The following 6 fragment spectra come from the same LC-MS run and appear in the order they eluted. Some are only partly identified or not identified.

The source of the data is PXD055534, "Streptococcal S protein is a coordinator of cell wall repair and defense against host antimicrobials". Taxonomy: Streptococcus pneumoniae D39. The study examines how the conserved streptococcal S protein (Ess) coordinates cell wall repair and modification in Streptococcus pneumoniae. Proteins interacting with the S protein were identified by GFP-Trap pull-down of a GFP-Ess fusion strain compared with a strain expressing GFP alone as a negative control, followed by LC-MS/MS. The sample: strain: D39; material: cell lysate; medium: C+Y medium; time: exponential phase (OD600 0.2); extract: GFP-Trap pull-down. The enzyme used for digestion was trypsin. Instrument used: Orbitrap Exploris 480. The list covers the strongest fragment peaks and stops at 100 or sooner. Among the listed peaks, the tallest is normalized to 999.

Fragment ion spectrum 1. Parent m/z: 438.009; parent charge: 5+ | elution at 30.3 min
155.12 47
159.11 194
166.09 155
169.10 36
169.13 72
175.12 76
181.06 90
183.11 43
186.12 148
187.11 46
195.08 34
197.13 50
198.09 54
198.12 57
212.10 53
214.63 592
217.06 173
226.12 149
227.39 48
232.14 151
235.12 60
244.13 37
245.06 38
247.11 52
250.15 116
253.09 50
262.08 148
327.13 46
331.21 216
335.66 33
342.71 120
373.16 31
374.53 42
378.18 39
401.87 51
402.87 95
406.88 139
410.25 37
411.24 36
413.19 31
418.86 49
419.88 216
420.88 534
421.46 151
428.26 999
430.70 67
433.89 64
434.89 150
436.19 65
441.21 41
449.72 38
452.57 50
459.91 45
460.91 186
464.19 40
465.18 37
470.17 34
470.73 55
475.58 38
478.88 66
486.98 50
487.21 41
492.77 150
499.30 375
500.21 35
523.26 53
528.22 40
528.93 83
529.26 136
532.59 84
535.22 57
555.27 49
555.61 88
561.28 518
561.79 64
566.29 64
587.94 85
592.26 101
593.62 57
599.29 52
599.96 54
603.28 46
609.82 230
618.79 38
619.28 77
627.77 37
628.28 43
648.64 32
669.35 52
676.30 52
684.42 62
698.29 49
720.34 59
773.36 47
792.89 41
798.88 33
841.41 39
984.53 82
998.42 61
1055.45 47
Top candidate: GSVM[Oxidation]NPNDHPHGGGEGKAPVGR
Estimated confidence: 99%
Marked peaks:
159.11 SV-CO internal
169.10 AP internal
169.13 PV-CO internal
175.12 y1
186.12 GK internal
187.11 SV internal
197.13 PV internal
212.10 NP internal
214.63 y4++
226.12 b3-H2O
232.14 y2
235.12 HP internal
244.13 b3
247.11 VM[Oxidation] internal
250.15 y5++
253.09 DH internal
262.08 M[Oxidation]N internal
327.13 PND internal
331.21 y3
342.71 y7++
373.16 b4-H2O
374.53 y12+++
406.88 y13+++
410.25 y4-H2O
411.24 y4-NH3
428.26 y4
441.21 b5-CH4SO
452.57 y14+++
464.19 PNDH internal
487.21 b5-H2O
492.77 y11++
499.30 y5
528.93 y16+++
529.26 y16+++ M+1
535.22 PHGGGE internal
561.28 y17+++
599.29 y18+++
609.82 y13++
619.28 b19+++
669.35 y14-H2O++
684.42 y7
698.29 b7-H2O
792.89 y16++
841.41 y17++
984.53 y11

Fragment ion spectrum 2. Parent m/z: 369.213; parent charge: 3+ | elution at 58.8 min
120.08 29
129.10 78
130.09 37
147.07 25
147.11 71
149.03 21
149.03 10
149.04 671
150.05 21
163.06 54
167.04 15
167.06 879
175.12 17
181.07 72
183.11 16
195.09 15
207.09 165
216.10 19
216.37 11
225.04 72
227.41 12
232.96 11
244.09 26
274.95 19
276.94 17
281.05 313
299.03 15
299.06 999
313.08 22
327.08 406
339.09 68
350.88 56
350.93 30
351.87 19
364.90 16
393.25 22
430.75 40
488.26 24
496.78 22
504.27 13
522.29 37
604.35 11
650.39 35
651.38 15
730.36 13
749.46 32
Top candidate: LNEVKEFVK
Estimated confidence: 90%
Marked peaks:
120.08 imm. F
129.10 y1-H2O
130.09 y1-NH3
147.11 y1
393.25 y3
430.75 y7-H2O++
488.26 y8-NH3++
496.78 y8++
522.29 y4
650.39 y5
749.46 y6

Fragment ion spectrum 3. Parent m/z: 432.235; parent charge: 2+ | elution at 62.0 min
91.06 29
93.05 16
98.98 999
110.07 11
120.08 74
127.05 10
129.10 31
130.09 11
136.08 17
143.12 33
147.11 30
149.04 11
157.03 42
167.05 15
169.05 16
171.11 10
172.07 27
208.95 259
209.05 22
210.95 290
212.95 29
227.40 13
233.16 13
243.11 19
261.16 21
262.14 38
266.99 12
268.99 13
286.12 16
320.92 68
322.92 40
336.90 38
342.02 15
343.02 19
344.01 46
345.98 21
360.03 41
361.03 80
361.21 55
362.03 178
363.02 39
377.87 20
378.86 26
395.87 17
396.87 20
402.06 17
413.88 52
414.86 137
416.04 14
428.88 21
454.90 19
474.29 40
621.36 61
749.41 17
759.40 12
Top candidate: NGAFLVDK
Estimated confidence: 90%
Marked peaks:
120.08 imm. F
129.10 y1-H2O
130.09 y1-NH3
147.11 y1
172.07 b2
243.11 b3
262.14 y2
361.21 y3
474.29 y4
621.36 y5
749.41 y7

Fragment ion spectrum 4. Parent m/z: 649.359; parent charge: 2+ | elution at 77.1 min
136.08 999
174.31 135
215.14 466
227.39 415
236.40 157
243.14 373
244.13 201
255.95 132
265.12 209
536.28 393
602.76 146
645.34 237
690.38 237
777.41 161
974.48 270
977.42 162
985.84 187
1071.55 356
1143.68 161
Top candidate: LLPSEINGAEVR
Estimated confidence: 90%
Marked peaks:
536.28 y10++
645.34 y6
974.48 y9
1071.55 y10

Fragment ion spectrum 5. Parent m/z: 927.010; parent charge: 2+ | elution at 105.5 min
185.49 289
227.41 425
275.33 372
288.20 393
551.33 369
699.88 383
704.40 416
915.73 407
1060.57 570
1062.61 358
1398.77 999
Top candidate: IVGGQPLQGAEVLSTDLR
Estimated confidence: 60%
Marked peaks:
288.20 y2
699.88 y13++
704.40 y6
1060.57 y10
1398.77 y13

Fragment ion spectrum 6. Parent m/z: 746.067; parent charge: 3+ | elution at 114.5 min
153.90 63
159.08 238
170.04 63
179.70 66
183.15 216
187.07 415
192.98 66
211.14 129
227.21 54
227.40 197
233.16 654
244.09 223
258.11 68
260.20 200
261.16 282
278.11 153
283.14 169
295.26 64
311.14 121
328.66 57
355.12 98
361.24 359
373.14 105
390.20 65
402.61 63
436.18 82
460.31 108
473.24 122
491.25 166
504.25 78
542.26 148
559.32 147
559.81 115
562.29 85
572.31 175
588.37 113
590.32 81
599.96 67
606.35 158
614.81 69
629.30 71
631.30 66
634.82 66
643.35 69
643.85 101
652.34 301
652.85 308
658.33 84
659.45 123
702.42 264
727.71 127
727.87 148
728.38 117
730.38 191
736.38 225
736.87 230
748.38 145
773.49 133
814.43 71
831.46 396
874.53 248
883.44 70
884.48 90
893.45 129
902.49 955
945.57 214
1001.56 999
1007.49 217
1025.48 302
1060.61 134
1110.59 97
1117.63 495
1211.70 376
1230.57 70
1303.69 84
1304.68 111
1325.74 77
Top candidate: FIETVGTYNPLVAENQVTLK
Estimated confidence: 99%
Marked peaks:
159.08 GT internal
183.15 PL-CO internal
211.14 PL internal
233.16 a2
244.09 EN internal
260.20 y2
261.16 b2
278.11 YN internal
361.24 y3
390.20 b3
436.18 GTYN internal
460.31 y4
473.24 b4-H2O
491.25 b4
572.31 b5-H2O
588.37 y5
590.32 b5
606.35 y11++
702.42 y6
730.38 b7-H2O
748.38 b7
814.43 y7-NH3
831.46 y7
884.48 y8-H2O
893.45 b8-H2O
902.49 y8
1001.56 y9
1007.49 b9-H2O
1025.48 b9
1211.70 y11
1325.74 y12